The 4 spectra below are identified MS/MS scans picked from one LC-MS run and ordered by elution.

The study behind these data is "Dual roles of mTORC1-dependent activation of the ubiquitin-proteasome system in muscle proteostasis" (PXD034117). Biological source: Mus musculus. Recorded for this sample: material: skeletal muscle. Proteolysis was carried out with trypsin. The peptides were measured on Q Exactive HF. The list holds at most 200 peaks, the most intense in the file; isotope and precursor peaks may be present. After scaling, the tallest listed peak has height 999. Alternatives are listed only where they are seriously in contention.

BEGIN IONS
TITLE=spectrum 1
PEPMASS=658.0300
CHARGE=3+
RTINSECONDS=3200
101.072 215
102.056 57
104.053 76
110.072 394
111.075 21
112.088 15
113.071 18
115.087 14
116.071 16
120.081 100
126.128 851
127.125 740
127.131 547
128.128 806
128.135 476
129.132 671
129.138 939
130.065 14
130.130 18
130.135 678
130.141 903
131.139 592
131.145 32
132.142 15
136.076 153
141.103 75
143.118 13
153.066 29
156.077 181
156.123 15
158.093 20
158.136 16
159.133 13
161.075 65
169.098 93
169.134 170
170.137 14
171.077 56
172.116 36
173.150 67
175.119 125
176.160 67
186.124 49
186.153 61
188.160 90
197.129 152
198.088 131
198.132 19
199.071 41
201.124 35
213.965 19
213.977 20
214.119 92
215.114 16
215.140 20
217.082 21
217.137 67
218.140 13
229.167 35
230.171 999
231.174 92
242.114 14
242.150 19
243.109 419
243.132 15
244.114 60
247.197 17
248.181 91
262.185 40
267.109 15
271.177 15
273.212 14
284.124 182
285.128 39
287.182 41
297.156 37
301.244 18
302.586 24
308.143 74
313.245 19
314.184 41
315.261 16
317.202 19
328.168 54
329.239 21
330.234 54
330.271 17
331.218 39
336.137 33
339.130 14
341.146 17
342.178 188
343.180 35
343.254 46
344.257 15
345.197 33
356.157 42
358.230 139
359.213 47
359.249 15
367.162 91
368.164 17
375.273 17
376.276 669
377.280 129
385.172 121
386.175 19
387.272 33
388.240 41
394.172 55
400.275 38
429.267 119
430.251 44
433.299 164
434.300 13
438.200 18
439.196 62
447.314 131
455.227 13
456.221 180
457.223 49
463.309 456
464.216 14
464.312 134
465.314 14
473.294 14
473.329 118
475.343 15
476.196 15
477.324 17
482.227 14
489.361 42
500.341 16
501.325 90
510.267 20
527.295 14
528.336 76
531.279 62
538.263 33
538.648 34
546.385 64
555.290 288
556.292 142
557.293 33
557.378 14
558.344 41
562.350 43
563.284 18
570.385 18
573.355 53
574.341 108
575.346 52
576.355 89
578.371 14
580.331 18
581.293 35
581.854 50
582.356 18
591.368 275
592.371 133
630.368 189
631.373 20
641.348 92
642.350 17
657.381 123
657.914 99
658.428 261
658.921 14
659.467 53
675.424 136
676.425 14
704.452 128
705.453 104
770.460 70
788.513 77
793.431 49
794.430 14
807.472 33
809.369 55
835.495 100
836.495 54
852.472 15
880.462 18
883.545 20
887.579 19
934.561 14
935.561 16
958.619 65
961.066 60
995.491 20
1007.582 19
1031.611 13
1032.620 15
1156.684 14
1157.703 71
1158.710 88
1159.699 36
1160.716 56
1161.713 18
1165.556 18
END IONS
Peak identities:
102.056 immonium E
126.128 reporter ion
127.125 reporter ion
127.131 reporter ion
128.128 reporter ion
128.135 reporter ion
129.132 reporter ion
129.138 reporter ion
130.130 reporter ion
130.135 reporter ion
130.141 reporter ion
131.139 reporter ion
131.145 reporter ion
132.142 reporter ion 13C
136.076 immonium Y
230.171 tag ion
231.174 tag ion 13C
317.202 b1
359.249 y1-NH3
376.276 y1
377.280 y1 13C
388.240 b2
447.314 y2
473.329 a3
501.325 b3
558.344 y3-H2O
576.355 y3
630.368 b4
631.373 b4 13C
675.424 y4
676.425 y4 13C
788.513 y5
793.431 b5
794.430 b5 13C
852.472 a6
880.462 b6
995.491 b7
1165.556 b9-H2O
Possible identities:
#1 (+229.16)-SAIEYSDSTLVEAK(+229.16) at M+1 0.99
Mods: a TMT 6/10/11-plex tag on the N-terminus and a TMT 6/10/11-plex tag on K14
Theoretical neutral mass: 1970.0614 Da
Intensity explained: 51%
Cleavages seen: 12 of 13
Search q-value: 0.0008
Protein match: Probable cysteine--tRNA ligase, mitochondrial (Cars2, Q8BYM8)

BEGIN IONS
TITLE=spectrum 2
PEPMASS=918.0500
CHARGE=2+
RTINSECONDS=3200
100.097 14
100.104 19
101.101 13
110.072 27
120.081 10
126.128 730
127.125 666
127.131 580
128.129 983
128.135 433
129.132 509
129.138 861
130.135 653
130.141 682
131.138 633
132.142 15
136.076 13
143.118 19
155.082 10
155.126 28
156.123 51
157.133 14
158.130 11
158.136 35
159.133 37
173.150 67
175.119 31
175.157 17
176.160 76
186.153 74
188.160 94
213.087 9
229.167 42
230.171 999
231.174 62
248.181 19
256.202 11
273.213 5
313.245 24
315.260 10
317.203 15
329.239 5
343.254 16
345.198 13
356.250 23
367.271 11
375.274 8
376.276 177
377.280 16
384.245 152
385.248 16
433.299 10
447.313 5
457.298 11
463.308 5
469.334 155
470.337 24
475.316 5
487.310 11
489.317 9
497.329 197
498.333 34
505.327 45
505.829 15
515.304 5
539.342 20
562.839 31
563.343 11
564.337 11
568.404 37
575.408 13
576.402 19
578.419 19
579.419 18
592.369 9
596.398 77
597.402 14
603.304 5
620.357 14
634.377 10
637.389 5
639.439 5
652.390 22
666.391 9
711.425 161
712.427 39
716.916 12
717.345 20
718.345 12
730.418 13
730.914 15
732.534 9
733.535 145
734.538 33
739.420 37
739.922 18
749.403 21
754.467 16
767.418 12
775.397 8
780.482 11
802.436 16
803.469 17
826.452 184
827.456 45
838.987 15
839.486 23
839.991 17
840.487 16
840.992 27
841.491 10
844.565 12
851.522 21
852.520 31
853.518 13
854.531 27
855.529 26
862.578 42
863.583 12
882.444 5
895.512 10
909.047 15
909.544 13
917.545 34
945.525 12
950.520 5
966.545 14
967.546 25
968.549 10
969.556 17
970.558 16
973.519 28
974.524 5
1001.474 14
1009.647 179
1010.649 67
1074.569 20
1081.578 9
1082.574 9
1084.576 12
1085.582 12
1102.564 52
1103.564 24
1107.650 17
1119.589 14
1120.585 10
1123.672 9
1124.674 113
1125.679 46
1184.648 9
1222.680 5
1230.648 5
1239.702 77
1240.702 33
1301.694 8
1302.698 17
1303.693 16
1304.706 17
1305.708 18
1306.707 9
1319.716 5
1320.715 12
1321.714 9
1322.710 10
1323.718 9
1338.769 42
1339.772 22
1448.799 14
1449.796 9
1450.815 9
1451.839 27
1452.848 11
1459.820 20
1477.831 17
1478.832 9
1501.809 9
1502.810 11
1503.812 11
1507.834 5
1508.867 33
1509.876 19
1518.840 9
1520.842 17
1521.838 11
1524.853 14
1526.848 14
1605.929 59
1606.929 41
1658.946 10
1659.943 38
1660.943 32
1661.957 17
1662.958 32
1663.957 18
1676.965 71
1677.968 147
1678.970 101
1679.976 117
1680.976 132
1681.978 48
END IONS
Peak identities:
120.081 immonium F
126.128 reporter ion
127.125 reporter ion
127.131 reporter ion
128.129 reporter ion
128.135 reporter ion
129.132 reporter ion
129.138 reporter ion
130.135 reporter ion
130.141 reporter ion
131.138 reporter ion
132.142 reporter ion 13C
230.171 tag ion
231.174 tag ion 13C
356.250 a2
376.276 y1
377.280 y1 13C
384.245 b2
385.248 b2 13C
469.334 a3
470.337 a3 13C
497.329 b3
498.333 b3 13C
562.839 y5^2
563.343 y5^2 13C
568.404 a4
596.398 b4
597.402 b4 13C
620.357 y6^2
634.377 internal-FEK(+229.16)
711.425 b5
712.427 b5 13C
730.418 b9^2
730.914 b9^2 13C
733.535 y2
734.538 y2 13C
749.403 internal-DFEK(+229.16)
826.452 b6
827.456 b6 13C
844.565 y3-H2O
862.578 y3
863.583 y3 13C
909.047 precursor-H2O^2
909.544 precursor-H2O^2 13C
945.525 a7
973.519 b7
974.524 b7 13C
1009.647 y4
1010.649 y4 13C
1074.569 a8
1102.564 b8
1103.564 b8 13C
1107.650 y5-NH3
1124.674 y5
1125.679 y5 13C
1222.680 y6-NH3
1239.702 y6
1240.702 y6 13C
1338.769 y7
1339.772 y7 13C
1459.820 b9
1508.867 y9
1509.876 y9 13C
Possible identities:
#1 (+229.16)-PGLVDDFEK(+229.16)K(+229.16) 0.99
Mods: a TMT 6/10/11-plex tag on the N-terminus, a TMT 6/10/11-plex tag on K9 and a TMT 6/10/11-plex tag on K10
Theoretical neutral mass: 1834.0809 Da
Intensity explained: 78%
Cleavages seen: 9 of 9
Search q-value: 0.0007
Protein match: ATP synthase peripheral stalk subunit d, mitochondrial (Atp5pd, Q9DCX2)

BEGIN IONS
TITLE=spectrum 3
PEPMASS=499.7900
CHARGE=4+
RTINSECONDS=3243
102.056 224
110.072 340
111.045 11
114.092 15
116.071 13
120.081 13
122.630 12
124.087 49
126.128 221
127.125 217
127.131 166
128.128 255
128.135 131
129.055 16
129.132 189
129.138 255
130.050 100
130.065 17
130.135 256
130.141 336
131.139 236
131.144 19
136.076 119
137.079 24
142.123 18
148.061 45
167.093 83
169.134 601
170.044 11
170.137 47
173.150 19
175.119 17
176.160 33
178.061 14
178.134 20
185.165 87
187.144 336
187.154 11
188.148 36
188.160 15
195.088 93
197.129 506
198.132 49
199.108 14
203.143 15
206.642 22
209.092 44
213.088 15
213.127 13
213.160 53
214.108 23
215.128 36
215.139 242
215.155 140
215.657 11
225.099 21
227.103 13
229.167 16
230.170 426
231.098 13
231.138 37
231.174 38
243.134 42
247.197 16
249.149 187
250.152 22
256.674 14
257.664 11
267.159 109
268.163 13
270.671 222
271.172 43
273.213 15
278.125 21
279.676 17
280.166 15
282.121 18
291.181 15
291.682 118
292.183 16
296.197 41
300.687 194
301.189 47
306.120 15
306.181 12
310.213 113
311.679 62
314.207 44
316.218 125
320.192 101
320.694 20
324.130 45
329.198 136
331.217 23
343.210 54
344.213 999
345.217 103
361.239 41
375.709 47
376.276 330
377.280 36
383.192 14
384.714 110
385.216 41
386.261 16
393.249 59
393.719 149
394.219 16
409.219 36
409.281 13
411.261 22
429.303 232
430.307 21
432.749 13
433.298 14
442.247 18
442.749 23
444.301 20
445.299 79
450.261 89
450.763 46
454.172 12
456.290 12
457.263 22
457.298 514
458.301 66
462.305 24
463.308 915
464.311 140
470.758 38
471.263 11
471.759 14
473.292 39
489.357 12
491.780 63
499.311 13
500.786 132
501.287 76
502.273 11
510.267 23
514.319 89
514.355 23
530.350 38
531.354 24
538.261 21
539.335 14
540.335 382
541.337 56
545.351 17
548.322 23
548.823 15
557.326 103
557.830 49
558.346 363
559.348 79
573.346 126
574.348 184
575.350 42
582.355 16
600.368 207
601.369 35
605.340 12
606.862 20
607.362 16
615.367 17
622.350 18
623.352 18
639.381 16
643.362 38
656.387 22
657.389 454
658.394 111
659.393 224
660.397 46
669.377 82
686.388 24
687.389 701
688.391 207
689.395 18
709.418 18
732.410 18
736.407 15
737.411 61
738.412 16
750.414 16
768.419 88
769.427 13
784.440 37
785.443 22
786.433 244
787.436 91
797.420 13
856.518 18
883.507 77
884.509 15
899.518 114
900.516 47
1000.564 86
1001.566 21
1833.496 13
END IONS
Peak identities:
102.056 immonium E
110.072 immonium H
126.128 reporter ion
127.125 reporter ion
127.131 reporter ion
128.128 reporter ion
128.135 reporter ion
129.132 reporter ion
129.138 reporter ion
130.135 reporter ion
130.141 reporter ion
131.139 reporter ion
131.144 reporter ion
167.093 internal-GH-CO
169.134 internal-PV-CO
170.137 internal-PV-CO 13C
185.165 internal-VI-CO
187.144 internal-IT-CO
188.148 internal-IT-CO 13C
195.088 internal-GH
197.129 internal-PV
198.132 internal-PV 13C
199.108 internal-EP-CO
209.092 internal-EP-H2O
213.088 internal-TE-H2O
213.160 internal-VI
215.139 internal-IT
225.099 internal-HS
227.103 internal-EP
230.170 tag ion
231.098 internal-TE
231.174 tag ion 13C
243.134 internal-LE
282.121 internal-GHS
291.682 y3-H2O^2
292.183 y3-H2O^2 13C
296.197 internal-VIT-H2O
300.687 y3^2
301.189 y3^2 13C
306.120 internal-EGH-H2O
310.213 internal-PVI
314.207 internal-VIT
316.218 a1
320.192 y4-H2O^2
320.694 y4-H2O^2 13C
324.130 internal-EGH
329.198 y4^2
344.213 b1
345.217 b1 13C
376.276 y1
377.280 y1 13C
384.714 y5-H2O^2
385.216 y5-H2O^2 13C
393.719 y5^2
394.219 y5^2 13C
411.261 internal-PVIT
429.303 a2
430.307 a2 13C
445.299 y2-H2O
450.261 y6^2
450.763 y6^2 13C
457.263 internal-ITLE
457.298 b2
458.301 b2 13C
463.308 y2
464.311 y2 13C
491.780 y7-H2O^2
530.350 a3
531.354 a3 13C
540.335 b3-H2O
541.337 b3-H2O 13C
548.322 y8-H2O^2
548.823 y8-H2O^2 13C
557.326 y8^2
557.830 y8^2 13C
558.346 b3
559.348 b3 13C
582.355 y3-H2O
600.368 y3
601.369 y3 13C
606.862 y9^2
607.362 y9^2 13C
639.381 y4-H2O
657.389 y4
658.394 y4 13C
659.393 a4
660.397 a4 13C
669.377 b4-H2O
687.389 b4
688.391 b4 13C
689.395 b4 13C2
768.419 y5-H2O
769.427 y5-H2O 13C
784.440 b5
785.443 b5 13C
786.433 y5
787.436 y5 13C
883.507 b6
884.509 b6 13C
899.518 y6
900.516 y6 13C
1000.564 y7
1001.566 y7 13C
Possible identities:
#1 (+229.16)-NITEPVITLEGHSK(+229.16) 0.90
Mods: a TMT 6/10/11-plex tag on the N-terminus and a TMT 6/10/11-plex tag on K14
Theoretical neutral mass: 1995.1406 Da
Intensity explained: 81%
Cleavages seen: 13 of 13
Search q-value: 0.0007
Protein match: Coronin-6 (Coro6, Q920M5)

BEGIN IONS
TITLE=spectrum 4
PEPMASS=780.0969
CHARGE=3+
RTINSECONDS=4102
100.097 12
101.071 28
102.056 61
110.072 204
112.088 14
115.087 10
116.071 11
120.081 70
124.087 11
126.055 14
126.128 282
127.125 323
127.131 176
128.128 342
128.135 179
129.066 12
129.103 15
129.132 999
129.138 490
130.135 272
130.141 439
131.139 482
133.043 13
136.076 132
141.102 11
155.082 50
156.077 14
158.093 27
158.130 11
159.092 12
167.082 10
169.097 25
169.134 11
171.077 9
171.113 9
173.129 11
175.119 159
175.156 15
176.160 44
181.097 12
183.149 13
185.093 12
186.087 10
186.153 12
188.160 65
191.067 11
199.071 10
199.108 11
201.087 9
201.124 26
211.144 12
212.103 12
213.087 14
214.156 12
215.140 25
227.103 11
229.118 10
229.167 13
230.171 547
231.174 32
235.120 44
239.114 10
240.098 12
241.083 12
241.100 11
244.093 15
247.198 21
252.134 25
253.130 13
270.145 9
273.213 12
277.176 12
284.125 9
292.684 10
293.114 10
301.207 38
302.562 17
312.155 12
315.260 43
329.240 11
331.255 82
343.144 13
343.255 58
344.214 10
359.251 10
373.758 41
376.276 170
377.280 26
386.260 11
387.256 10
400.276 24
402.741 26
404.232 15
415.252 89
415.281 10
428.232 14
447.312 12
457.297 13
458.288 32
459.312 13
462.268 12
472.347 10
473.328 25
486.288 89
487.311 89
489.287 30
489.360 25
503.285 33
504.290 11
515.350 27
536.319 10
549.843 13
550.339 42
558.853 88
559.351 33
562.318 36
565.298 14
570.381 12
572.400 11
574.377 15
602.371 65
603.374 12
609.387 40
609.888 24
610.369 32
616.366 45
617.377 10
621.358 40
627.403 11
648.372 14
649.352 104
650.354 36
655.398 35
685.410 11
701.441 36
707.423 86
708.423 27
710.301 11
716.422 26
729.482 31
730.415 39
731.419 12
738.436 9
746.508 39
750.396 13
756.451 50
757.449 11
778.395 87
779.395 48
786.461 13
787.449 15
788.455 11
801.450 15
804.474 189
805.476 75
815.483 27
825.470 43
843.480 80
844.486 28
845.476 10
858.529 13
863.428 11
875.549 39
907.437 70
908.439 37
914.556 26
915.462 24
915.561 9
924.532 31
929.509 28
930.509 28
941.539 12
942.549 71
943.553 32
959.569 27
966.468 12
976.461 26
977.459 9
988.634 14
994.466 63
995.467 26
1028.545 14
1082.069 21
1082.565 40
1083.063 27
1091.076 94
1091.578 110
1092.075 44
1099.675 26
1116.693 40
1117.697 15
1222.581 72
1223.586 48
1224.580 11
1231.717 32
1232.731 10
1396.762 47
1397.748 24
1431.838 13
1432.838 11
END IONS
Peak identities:
110.072 immonium H
112.088 immonium R-NH3
126.128 reporter ion
127.125 reporter ion
127.131 reporter ion
128.128 reporter ion
128.135 reporter ion
129.132 reporter ion
129.138 reporter ion
130.135 reporter ion
130.141 reporter ion
131.139 reporter ion
158.093 y1-NH3
175.119 y1
230.171 tag ion
231.174 tag ion 13C
252.134 internal-PPG
270.145 internal-PAT
277.176 y5^2
315.260 a1
343.144 internal-PGMG
343.255 b1
400.276 b2
402.741 y8^2
459.312 a3
487.311 b3
536.319 y5-NH3
610.369 y6
627.403 a5
655.398 b5
707.423 y7
708.423 y7 13C
738.436 b6-H2O
756.451 b6
757.449 b6 13C
787.449 y8-NH3
788.455 y8-NH3 13C
804.474 y8
805.476 y8 13C
815.483 a7
825.470 b7-H2O
843.480 b7
844.486 b7 13C
914.556 a8
915.561 a8 13C
924.532 b8-H2O
941.539 y9
942.549 b8
943.553 b8 13C
1396.762 y14
Possible identities:
#1 (+229.16)-LGSPATSVPGMGLHPPGPPLAR 0.90
Mods: a TMT 6/10/11-plex tag on the N-terminus
Theoretical neutral mass: 2337.2830 Da
Intensity explained: 60%
Cleavages seen: 13 of 21
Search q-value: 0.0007
Protein match: Endoplasmic reticulum junction formation protein lunapark (Lnpk, Q7TQ95)